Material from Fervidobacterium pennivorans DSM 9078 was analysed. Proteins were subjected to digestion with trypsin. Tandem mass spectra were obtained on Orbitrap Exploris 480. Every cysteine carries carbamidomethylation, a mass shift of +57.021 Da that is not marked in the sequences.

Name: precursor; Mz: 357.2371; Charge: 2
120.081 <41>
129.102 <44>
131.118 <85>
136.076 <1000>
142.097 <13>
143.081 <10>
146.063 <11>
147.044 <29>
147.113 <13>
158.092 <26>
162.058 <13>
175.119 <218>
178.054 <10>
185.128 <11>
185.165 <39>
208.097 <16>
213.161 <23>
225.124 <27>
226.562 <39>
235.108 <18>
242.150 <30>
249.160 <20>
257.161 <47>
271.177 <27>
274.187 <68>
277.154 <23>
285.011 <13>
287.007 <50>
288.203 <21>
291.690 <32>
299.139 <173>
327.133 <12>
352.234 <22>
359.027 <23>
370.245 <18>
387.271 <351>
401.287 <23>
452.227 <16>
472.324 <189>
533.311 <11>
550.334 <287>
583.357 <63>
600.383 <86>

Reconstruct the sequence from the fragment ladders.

Since the precursor at m/z 357.2371 has charge 2+, its neutral mass is 712.460 Da.

From the C-terminus, the y series, with water plus one proton (19.018) as its origin:
y1 175.119: +156.101 = R
y2 288.203: +113.084 = L/I
y3 401.287: +113.084 = L/I
y4 472.324: +71.037 = A
y 600.383: +128.059 = a gap (could be Q, or A + G, in either order)
Taking the last y ion from MH+ leaves 113.08 = L/I

b-ion ladder, read starting at the N-terminus, from a single proton (1.007):
b2 185.128: +184.121 = a gap (could be A + L/I, in either order)
b3 242.150: +57.022 = G

Joining the ladders at b 185.128 and y 600.383: 71.04 = A

The matching sequence is LAGALLR, which has a calculated mass of 712.460 Da. The steps do not tell L from I, so the letters chosen there are not shown by the ladders.

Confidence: high, 99%
Assignments: 158.09 = y1-NH3+, 175.12 = y1+, 185.13 = b2+, 242.15 = b3+, 271.18 = y2-NH3+, 288.20 = y2+, 401.29 = y3+, 472.32 = y4+, 583.36 = y6-NH3+, 600.38 = y6+